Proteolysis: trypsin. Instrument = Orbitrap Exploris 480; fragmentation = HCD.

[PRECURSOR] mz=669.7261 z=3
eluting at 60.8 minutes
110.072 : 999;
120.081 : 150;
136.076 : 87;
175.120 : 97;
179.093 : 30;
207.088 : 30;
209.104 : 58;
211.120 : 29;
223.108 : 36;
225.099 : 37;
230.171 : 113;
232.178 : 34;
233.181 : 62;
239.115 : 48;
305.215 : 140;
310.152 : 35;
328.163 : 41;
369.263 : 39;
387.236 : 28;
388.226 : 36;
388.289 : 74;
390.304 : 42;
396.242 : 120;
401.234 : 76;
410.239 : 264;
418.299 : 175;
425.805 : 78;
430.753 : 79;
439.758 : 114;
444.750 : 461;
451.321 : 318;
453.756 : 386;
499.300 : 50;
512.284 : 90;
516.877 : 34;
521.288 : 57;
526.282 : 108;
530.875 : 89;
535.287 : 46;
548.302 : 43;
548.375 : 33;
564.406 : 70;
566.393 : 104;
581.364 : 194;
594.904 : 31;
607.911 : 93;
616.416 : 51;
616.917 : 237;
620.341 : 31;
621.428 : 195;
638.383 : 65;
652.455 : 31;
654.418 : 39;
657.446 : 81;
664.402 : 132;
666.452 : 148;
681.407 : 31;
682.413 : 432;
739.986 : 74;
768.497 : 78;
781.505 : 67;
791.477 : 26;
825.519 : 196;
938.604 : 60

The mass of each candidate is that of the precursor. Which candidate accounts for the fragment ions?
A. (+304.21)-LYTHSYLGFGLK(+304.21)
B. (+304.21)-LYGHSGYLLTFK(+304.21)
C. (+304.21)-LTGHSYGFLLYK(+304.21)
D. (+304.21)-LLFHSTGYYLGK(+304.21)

(+304.21)-LYTHSYLGFGLK(+304.21), listed as A. How many b and y ions does each candidate match? 13 for A, 5 for B, 2 for C and 3 for D.

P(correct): 99%
Identified fragments:
imm H	110.072
imm F	120.081
imm Y	136.076
int HS-H2O	207.088
int TH-CO	211.120
int HS	225.099
int TH	239.115
tag ion	305.215
a1	390.304
b4-H2O 2+	401.234
b4 2+	410.239
b1	418.299
b5-H2O 2+	444.750
y1	451.321
b5 2+	453.756
b6-H2O 2+	526.282
b6 2+	535.287
y2	564.406
b2	581.364
b8 2+	620.341
y3	621.428
a3	654.418
b3-H2O	664.402
b3	682.413
y4	768.497
y5	825.519
y6	938.604